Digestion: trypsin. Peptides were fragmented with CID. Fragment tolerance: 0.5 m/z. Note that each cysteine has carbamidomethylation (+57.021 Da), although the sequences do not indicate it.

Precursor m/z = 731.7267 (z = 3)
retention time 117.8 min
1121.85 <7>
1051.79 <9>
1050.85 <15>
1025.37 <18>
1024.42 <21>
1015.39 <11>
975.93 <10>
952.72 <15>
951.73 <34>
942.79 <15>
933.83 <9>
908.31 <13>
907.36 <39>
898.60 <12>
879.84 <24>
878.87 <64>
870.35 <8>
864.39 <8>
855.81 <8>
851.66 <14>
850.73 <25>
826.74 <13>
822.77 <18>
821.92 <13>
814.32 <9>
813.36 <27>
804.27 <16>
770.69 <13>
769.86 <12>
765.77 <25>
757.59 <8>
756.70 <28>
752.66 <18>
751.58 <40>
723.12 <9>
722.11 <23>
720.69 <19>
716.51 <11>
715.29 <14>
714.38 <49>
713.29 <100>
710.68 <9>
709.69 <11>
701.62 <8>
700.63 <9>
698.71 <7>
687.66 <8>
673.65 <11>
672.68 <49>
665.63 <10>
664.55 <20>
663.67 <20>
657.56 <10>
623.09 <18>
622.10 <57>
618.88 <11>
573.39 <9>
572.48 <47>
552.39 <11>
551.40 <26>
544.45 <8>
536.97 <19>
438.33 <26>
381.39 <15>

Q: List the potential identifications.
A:
1. SM(+15.99)VREPGEGLAVTVSLIGAYK, 0.98

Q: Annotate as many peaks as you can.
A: 381.39 [y3]; 438.33 [y4]; 551.40 [y5]; 664.55 [y6]; 751.58 [y7]; 850.73 [y8]; 951.73 [y9]; 1050.85 [y10]; 1121.85 [y11]; 536.97 [b10 2+]; 572.48 [b11 2+]; 622.10 [b12 2+]; 672.68 [b13 2+]; 722.11 [b14 2+]; 765.77 [b15 2+]; 878.87 [b17 2+]; 907.36 [b18 2+]; 942.79 [b19 2+]; 1024.42 [b20 2+]; 756.70 [b15-H2O 2+]; 552.39 [y5 M+1]; 665.63 [y6 M+1]; 752.66 [y7 M+1]; 851.66 [y8 M+1]; 952.72 [y9 M+1]; 1051.79 [y10 M+1]

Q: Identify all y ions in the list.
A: y3, y4, y5, y6, y7, y8, y9, y10 and y11.

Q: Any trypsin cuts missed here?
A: 1, located after R4.

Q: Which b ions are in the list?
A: b10, b11, b12, b13, b14, b15, b17, b18, b19 and b20.

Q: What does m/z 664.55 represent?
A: For m/z 664.55, the assignment is y6: the last 6 residues (LIGAYK), charge 1+.